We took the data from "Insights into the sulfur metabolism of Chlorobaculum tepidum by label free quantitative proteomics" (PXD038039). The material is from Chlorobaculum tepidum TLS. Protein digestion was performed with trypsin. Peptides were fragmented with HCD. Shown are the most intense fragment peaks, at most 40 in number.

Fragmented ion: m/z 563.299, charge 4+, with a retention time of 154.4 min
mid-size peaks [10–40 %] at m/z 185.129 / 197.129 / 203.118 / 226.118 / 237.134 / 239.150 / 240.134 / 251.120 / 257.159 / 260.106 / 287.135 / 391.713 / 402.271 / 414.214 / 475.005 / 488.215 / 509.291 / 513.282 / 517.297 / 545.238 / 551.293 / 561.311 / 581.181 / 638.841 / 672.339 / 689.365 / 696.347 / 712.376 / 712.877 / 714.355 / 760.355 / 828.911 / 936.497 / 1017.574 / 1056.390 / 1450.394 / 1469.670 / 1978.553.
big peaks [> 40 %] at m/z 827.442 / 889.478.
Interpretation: YIHVSNLFMQKPQFDLAAK
Estimated confidence: 0.99
Also possible: nothing close
Mods: none | Monoisotopic mass: 2249.1667 Da | Intensity explained: 62% | From protein: Acetylornithine aminotransferase (argD, P59316) | Protein's organism: Chlorobaculum tepidum | Neutral mass: 2249.167 Da
Fragment annotation: 185.129 int. LA | 226.118 int. PQ | 237.134 int. HV | 257.159 int. QK | 260.106 int. MQ | 402.271 y4 | 414.214 b3 | 488.215 int. PQFD | 509.291 y9^2 | 513.282 b4 | 517.297 y5 | 638.841 y11^2 | 672.339 int. PQFDLA | 696.347 b6-18 | 712.376 y12^2 | 712.877 y12^2 isotope | 714.355 b6 | 827.442 b7 | 889.478 y8 | 1017.574 y9